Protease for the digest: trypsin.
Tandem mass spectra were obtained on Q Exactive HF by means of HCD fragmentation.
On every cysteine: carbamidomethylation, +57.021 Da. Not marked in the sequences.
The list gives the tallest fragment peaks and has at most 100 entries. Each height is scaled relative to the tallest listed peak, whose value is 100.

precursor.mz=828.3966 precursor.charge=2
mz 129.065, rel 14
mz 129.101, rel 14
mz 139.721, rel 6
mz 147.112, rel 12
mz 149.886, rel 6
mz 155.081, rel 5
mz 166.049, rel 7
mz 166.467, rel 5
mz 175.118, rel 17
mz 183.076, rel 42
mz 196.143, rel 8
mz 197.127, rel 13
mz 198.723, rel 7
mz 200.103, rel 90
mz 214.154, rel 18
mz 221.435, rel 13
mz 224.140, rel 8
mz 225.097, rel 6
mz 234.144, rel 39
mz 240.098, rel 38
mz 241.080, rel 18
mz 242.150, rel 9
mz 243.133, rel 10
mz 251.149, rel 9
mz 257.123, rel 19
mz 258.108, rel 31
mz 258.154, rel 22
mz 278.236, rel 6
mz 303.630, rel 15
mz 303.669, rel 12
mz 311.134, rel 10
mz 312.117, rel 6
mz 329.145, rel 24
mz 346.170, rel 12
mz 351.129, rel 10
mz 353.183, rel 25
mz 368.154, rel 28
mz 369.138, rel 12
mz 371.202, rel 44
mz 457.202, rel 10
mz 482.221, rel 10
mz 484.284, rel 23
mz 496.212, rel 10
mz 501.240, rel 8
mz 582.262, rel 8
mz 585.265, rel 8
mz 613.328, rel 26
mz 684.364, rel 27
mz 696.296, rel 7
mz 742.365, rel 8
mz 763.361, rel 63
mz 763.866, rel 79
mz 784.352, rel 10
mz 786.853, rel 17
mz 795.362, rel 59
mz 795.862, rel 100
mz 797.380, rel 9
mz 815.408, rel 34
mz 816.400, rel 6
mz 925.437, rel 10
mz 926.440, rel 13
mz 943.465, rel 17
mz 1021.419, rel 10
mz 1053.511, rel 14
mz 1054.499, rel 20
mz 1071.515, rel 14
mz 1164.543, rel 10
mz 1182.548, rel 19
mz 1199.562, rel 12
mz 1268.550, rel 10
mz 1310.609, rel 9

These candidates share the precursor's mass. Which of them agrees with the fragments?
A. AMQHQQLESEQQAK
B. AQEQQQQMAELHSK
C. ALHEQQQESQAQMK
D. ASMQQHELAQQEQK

Answer: B

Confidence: 0.90
Labelled peaks: {"b2": 200.103, "y3": 371.202, "b2-NH3": 183.076, "y2": 234.144, "y7": 815.408, "y6": 684.364, "y5": 613.328, "b3": 329.145, "y4": 484.284, "y9-NH3": 1054.499, "y10-NH3": 1182.548, "y8": 943.465, "y1-H2O": 129.101, "y9": 1071.515, "y9-H2O": 1053.511, "y8-NH3": 926.440, "y1": 147.112, "b4": 457.202, "b3-H2O": 311.134, "y13-NH3++": 784.352, "b11-NH3": 1268.550, "y11-NH3": 1310.609, "b5": 585.265, "b6-NH3": 696.296, "b3-NH3": 312.117}